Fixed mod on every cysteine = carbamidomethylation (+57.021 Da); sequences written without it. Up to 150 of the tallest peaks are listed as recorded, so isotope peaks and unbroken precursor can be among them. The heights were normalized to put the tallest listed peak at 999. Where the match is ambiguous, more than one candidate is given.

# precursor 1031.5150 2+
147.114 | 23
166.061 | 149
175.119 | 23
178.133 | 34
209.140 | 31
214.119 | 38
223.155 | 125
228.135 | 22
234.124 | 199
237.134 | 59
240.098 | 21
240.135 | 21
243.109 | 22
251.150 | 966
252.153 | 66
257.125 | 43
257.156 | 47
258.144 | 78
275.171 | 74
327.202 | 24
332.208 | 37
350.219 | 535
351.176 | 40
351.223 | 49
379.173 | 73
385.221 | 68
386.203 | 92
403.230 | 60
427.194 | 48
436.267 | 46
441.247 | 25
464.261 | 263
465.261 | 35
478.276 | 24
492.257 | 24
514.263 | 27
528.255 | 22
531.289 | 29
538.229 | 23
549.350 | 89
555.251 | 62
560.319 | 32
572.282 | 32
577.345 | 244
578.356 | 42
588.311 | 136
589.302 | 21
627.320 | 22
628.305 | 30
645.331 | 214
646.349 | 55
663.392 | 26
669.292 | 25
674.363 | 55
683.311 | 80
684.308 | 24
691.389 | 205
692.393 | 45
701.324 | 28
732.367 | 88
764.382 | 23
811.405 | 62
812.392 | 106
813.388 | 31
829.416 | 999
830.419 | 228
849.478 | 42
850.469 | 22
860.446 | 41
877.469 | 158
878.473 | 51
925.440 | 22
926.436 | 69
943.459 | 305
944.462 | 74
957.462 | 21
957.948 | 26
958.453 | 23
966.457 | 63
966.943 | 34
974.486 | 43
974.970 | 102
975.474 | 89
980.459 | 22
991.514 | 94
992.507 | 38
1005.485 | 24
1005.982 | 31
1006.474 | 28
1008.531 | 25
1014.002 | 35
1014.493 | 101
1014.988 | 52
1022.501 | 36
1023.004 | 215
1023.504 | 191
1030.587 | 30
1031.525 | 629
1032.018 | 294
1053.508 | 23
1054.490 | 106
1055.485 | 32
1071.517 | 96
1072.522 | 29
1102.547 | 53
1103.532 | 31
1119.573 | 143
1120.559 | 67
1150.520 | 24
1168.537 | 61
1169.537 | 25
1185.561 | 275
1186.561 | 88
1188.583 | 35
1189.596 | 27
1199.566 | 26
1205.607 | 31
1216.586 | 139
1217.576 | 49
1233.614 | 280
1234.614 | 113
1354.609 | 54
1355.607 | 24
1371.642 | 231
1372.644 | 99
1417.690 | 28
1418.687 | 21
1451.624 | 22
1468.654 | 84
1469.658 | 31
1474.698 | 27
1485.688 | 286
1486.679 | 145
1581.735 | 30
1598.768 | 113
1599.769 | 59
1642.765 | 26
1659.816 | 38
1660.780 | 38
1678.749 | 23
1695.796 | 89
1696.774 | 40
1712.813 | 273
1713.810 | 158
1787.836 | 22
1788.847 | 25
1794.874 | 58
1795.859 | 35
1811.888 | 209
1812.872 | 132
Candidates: {"LHVNLNWNQNPSGGQQQK": "99%"}
Mods: none
Elemental formula: C88H136N30O28
Calculated mass: 2061.0140 Da
Precursor error: +0.7 ppm
Intensity explained: 77%
Backbone bonds with an ion: 17 of 17
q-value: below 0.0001
Protein: Tellurium resistance protein terA (Partial) (terA, Q0RDE9)
Species: Frankia alni
Observed mass: 2061.015 Da
Peak annotations:
147.114,y1
209.140,int(HV-CO)
214.119,int(VN)
223.155,a2
228.135,int(NL)
237.134,int(HV)
243.109,int(NQ)
251.150,b2
252.153,b2 isotope
257.125,int(QQ)
258.144,y2-NH3
275.171,y2
327.202,int(VNL)
332.208,b3-H2O
350.219,b3
351.176,int(HVN)
351.223,b3 isotope
385.221,y3-H2O
386.203,y3-NH3
403.230,y3
427.194,int(QNPS)
436.267,a4
441.247,int(VNLN)
464.261,b4
465.261,b4 isotope
514.263,y4-NH3
528.255,int(NLNW)
531.289,y4
549.350,a5
555.251,int(PSGGQQ)
560.319,b5-NH3
577.345,b5
588.311,y5
628.305,y6-NH3
645.331,y6
663.392,a6
674.363,b6-NH3
691.389,b6
692.393,b6 isotope
732.367,y7
811.405,y8-H2O
812.392,y8-NH3
813.388,y8-NH3 isotope
829.416,y8
830.419,y8 isotope
849.478,a7
860.446,b7-NH3
877.469,b7
878.473,b7 isotope
925.440,y9-H2O
926.436,y9-NH3
943.459,y9
944.462,y9 isotope
966.457,y17-NH3++
974.486,b8-NH3
974.970,y17++
975.474,y17++ isotope
991.514,b8
1022.501,p-H2O++
1023.004,p-NH3++
1023.504,p-NH3++ isotope
1053.508,y10-H2O
1054.490,y10-NH3
1055.485,y10-NH3 isotope
1071.517,y10
1072.522,y10 isotope
1102.547,b9-NH3
1119.573,b9
1168.537,y11-NH3
1169.537,y11-NH3 isotope
1185.561,y11
1186.561,y11 isotope
1216.586,b10-NH3
1233.614,b10
1234.614,b10 isotope
1354.609,y12-NH3
1355.607,y12-NH3 isotope
1371.642,y12
1372.644,y12 isotope
1417.690,b12
1418.687,b12 isotope
1468.654,y13-NH3
1469.658,y13-NH3 isotope
1485.688,y13
1486.679,y13 isotope
1581.735,y14-NH3
1598.768,y14
1599.769,y14 isotope
1642.765,b15-NH3
1695.796,y15-NH3
1712.813,y15
1713.810,y15 isotope
1811.888,y16

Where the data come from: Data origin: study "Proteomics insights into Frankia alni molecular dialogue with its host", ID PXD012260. The specimen is from Frankia alni ACN14a. The sample: strain: ACN14a. Digestion protease: trypsin. Instrument = Q Exactive.